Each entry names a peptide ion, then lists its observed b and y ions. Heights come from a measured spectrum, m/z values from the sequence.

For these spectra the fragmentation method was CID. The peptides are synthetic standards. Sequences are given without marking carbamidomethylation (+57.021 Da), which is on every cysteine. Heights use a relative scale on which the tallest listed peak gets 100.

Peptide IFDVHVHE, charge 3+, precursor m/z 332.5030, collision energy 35
148.060  2 [y1]
261.160  5 [b2]
310.661  17 [y5^2+]
368.175  22 [y6^2+]
376.187  5 [b3]
384.188  2 [y3]
424.724  3 [b7^2+]
441.709  100 [y7^2+]
521.247  1 [y4]

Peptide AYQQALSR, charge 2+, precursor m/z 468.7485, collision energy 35
175.119  8 [y1]
235.108  35 [b2]
262.151  83 [y2]
351.698  100 [y6^2+]
363.166  28 [b3]
375.235  43 [y3]
433.230  23 [y7^2+]
446.272  51 [y4]
491.225  14 [b4]
562.262  26 [b5]
574.331  90 [y5]
675.346  45 [b6]
702.389  81 [y6]
762.378  7 [b7]

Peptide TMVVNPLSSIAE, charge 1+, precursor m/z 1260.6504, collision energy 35
545.275  3 [b5]
642.328  2 [b6]
716.383  30 [y7]
755.412  23 [b7]
830.425  9 [y8]
842.444  33 [b8]
929.476  23 [b9]
1028.562  3 [y10]
1042.560  95 [b10]
1113.597  100 [b11]

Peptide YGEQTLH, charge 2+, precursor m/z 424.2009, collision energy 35
156.077  29 [y1]
221.092  66 [b2]
269.161  15 [y2]
314.158  5 [y5^2+]
342.669  5 [y6^2+]
350.135  37 [b3]
370.208  44 [y3]
478.193  17 [b4]
498.267  51 [y4]
579.241  2 [b5]
627.310  73 [y5]
684.331  100 [y6]
692.325  10 [b6]

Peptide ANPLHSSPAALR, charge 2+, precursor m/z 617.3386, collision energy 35
186.087  2 [b2]
283.140  5 [b3]
288.203  2 [y2]
396.224  6 [b4]
419.730  30 [y8^2+]
430.277  1 [y4]
438.222  3 [b9^2+]
476.272  3 [y9^2+]
524.799  100 [y10^2+]
527.330  12 [y5]
533.283  14 [b5]
581.820  7 [y11^2+]
701.394  52 [y7]
707.347  3 [b7]
838.453  59 [y8]
946.474  2 [b10]
951.537  4 [y9]
1048.590  6 [y10]
1059.558  3 [b11]

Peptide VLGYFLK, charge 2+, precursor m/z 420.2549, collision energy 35
213.160  29 [b2]
570.329  1 [y4]
627.350  100 [y5]
740.434  7 [y6]

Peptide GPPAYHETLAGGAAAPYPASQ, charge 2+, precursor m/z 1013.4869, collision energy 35
402.198  44 [y4]
486.235  1 [b5]
565.262  2 [y5]
623.294  2 [b6]
662.314  73 [y6]
731.360  1 [b16^2+]
733.352  38 [y7]
752.336  2 [b7]
804.389  13 [y8]
812.891  2 [b17^2+]
853.384  6 [b8]
861.418  3 [b18^2+]
875.426  3 [y9]
887.923  8 [y18^2+]
896.936  23 [b19^2+]
932.447  7 [y10]
940.452  25 [b20^2+]
966.468  24 [b9]
989.469  15 [y11]
1037.505  18 [b10]
1060.506  9 [y12]
1094.526  7 [b11]
1151.548  7 [b12]
1173.590  4 [y13]
1222.585  18 [b13]
1274.638  2 [y14]
1293.622  38 [b14]
1364.659  100 [b15]
1461.712  2 [b16]
1540.739  2 [y16]
1624.775  40 [b17]

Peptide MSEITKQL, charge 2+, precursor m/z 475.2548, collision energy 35
219.080  32 [b2]
260.160  27 [y2]
301.697  2 [y5^2+]
345.678  2 [b6^2+]
348.122  35 [b3]
366.219  4 [y6^2+]
388.255  29 [y3]
409.735  44 [y7^2+]
461.206  35 [b4]
489.303  74 [y4]
562.254  22 [b5]
602.387  57 [y5]
690.349  46 [b6]
731.430  66 [y6]
818.408  100 [b7]

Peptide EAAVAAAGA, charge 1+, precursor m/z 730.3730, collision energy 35
272.124  1 [b3]
360.188  7 [y5]
371.193  1 [b4]
442.230  9 [b5]
459.256  6 [y6]
513.267  33 [b6]
530.293  3 [y7]
584.304  100 [b7]
641.325  56 [b8]

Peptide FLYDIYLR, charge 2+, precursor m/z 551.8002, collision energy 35
175.119  2 [y1]
261.160  27 [b2]
288.203  3 [y2]
421.724  5 [y6^2+]
424.223  6 [b3]
451.266  18 [y3]
539.250  5 [b4]
564.350  9 [y4]
652.334  7 [b5]
679.377  21 [y5]
815.397  2 [b6]
842.441  100 [y6]
928.482  3 [b7]
955.525  2 [y7]

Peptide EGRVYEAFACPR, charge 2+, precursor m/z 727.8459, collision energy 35
272.172  4 [y2]
343.172  6 [b3]
432.202  4 [y3]
442.241  2 [b4]
503.239  7 [y4]
605.304  5 [b5]
634.814  3 [y10^2+]
650.308  9 [y5]
663.325  100 [y11^2+]
721.345  30 [y6]
734.347  7 [b6]
805.384  4 [b7]
850.388  11 [y7]
952.452  5 [b8]
1013.451  17 [y8]
1023.489  9 [b9]
1112.519  15 [y9]
1183.520  10 [b10]
1280.573  2 [b11]

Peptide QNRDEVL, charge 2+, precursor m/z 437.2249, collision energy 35
132.102  17 [y1]
231.170  12 [y2]
316.174  2 [y5^2+]
322.143  6 [b5^2+]
371.678  100 [b6^2+]
373.196  2 [y6^2+]
399.210  2 [b3]
631.341  2 [y5]
643.279  21 [b5]
742.348  35 [b6]

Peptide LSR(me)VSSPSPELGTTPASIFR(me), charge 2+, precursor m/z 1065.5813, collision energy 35
336.203  7 [y2]
371.240  17 [b3]
449.287  13 [y3]
470.309  8 [b4]
527.780  5 [b10^2+]
536.319  21 [y4]
538.809  8 [y10^2+]
557.341  20 [b5]
584.322  5 [b11^2+]
603.330  2 [y11^2+]
607.356  2 [y5]
612.833  9 [b12^2+]
644.373  24 [b6]
651.856  30 [y12^2+]
663.357  6 [b13^2+]
695.372  6 [y13^2+]
704.409  84 [y6]
713.880  6 [b14^2+]
741.425  4 [b7]
743.899  2 [y14^2+]
762.407  4 [b15^2+]
787.415  6 [y15^2+]
797.925  3 [b16^2+]
805.457  21 [y7]
828.457  48 [b8]
830.931  5 [y16^2+]
841.441  9 [b17^2+]
880.465  19 [y17^2+]
897.983  19 [b18^2+]
906.504  21 [y8]
925.510  17 [b9]
963.526  84 [y9]
965.523  38 [y18^2+]
971.518  10 [b19^2+]
1009.039  4 [y19^2+]
1054.553  75 [b10]
1076.610  64 [y10]
1167.637  19 [b11]
1205.652  18 [y11]
1224.658  16 [b12]
1302.705  80 [y12]
1325.706  21 [b13]
1389.737  16 [y13]
1426.754  35 [b14]
1486.790  100 [y14]
1523.806  3 [b15]
1573.822  15 [y15]
1594.844  13 [b16]
1660.854  26 [y16]
1681.875  6 [b17]
1759.922  5 [y17]
1794.960  8 [b18]
1942.028  5 [b19]

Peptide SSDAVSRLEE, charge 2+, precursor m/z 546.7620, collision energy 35
175.071  5 [b2]
277.103  22 [y2]
290.098  12 [b3]
317.164  3 [y5^2+]
361.135  22 [b4]
366.698  1 [y6^2+]
390.187  18 [y3]
408.714  5 [b8^2+]
459.730  23 [y8^2+]
460.204  56 [b5]
473.235  88 [b9^2+]
503.246  23 [y9^2+]
633.320  100 [y5]
703.337  39 [b7]
732.389  41 [y6]
803.426  9 [y7]
816.421  67 [b8]
918.453  13 [y8]
945.464  76 [b9]